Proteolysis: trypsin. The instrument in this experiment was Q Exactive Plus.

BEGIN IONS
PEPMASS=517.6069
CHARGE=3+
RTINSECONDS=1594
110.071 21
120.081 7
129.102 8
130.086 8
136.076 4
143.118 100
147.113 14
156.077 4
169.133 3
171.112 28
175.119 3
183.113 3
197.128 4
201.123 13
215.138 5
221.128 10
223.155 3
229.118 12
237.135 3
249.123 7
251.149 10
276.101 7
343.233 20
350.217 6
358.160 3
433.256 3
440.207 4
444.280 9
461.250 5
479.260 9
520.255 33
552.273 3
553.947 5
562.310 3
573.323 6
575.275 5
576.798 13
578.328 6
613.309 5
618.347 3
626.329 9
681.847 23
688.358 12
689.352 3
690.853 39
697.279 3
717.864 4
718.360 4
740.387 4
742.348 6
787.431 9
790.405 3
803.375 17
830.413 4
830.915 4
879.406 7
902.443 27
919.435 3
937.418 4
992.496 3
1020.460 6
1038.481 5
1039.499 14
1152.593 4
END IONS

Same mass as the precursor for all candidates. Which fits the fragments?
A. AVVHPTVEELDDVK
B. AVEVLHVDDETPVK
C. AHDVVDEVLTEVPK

B
For the b and y ions, the match counts are 5 for A, 14 for B and 4 for C.

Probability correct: 0.99
Marked peaks: [(143.118, "a2"), (690.853, "y12++"), (520.255, "y9++"), (171.112, "b2"), (902.443, "y8"), (681.847, "y12-H2O++"), (110.071, "immonium H"), (343.233, "y3"), (803.375, "y7"), (147.113, "y1"), (1039.499, "y9"), (576.798, "y10++"), (201.123, "int(VE-CO)"), (229.118, "int(VE)"), (251.149, "int(LH)"), (479.260, "int(EVLH)"), (626.329, "y11++"), (444.280, "y4"), (129.102, "y1-H2O"), (130.086, "y1-NH3"), (573.323, "y5"), (350.217, "int(VLH)"), (740.387, "y13++"), (1152.593, "y10"), (197.128, "int(PV)"), (169.133, "int(PV-CO)"), (237.135, "int(HV)"), (223.155, "int(LH-CO)")]